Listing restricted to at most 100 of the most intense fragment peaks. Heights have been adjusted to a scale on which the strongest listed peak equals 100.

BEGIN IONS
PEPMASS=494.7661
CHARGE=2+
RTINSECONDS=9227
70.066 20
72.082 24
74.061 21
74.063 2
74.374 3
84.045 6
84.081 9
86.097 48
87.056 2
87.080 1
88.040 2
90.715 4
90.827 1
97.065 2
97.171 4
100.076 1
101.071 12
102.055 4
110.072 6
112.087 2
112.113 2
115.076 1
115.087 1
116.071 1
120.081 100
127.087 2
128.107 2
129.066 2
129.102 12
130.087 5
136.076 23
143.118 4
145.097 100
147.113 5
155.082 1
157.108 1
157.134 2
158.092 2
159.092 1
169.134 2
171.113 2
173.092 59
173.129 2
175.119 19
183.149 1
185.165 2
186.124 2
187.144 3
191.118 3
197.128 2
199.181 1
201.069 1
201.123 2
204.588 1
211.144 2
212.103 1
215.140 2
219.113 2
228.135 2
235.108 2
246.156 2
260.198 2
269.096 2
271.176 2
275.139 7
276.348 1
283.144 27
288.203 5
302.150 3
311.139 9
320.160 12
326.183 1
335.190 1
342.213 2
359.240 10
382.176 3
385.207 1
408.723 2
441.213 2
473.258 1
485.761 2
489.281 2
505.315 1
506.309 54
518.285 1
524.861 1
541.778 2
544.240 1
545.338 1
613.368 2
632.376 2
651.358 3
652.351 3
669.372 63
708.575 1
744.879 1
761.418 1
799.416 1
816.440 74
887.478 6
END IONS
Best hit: TAFYFALR, near certain
Cleavages seen: 7 of 7 | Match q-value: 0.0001 | Protein match: Structural maintenance of chromosomes protein (glu, Q9U6I2) | Protein positions: 712-719 | Taxon: Drosophila melanogaster | Precursor neutral mass: 987.518 Da | Order not fixed by the main ion series: none
Peak labels: 74.061 -> a1 | 86.097 -> Imm-L/I | 112.087 -> Imm-R-NH3 | 120.081 -> Imm-F | 136.076 -> Imm-Y | 145.097 -> a2 | 155.082 -> b2-H2O | 157.108 -> y1-H2O | 158.092 -> y1-NH3 | 173.092 -> b2 | 175.119 -> y1 | 191.118 -> int(AF-CO) | 219.113 -> int(AF) | 271.176 -> y2-NH3 | 283.144 -> int(FY-CO) | 288.203 -> y2 | 302.150 -> b3-H2O | 311.139 -> int(FY) | 320.160 -> b3 | 335.190 -> y5++ | 342.213 -> y3-NH3 | 359.240 -> y3 | 382.176 -> int(AFY) | 408.723 -> y6++ | 485.761 -> parent-H2O++ | 489.281 -> y4-NH3 | 506.309 -> y4 | 652.351 -> y5-NH3 | 669.372 -> y5 | 799.416 -> y6-NH3 | 816.440 -> y6 | 887.478 -> y7

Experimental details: Organism(s): Drosophila melanogaster. The sample: strain: S2R+; material: cells; genotype: control knockdown (lacZ dsRNA). Protein cleavage by trypsin. Run on Q Exactive Plus, fragmented with HCD.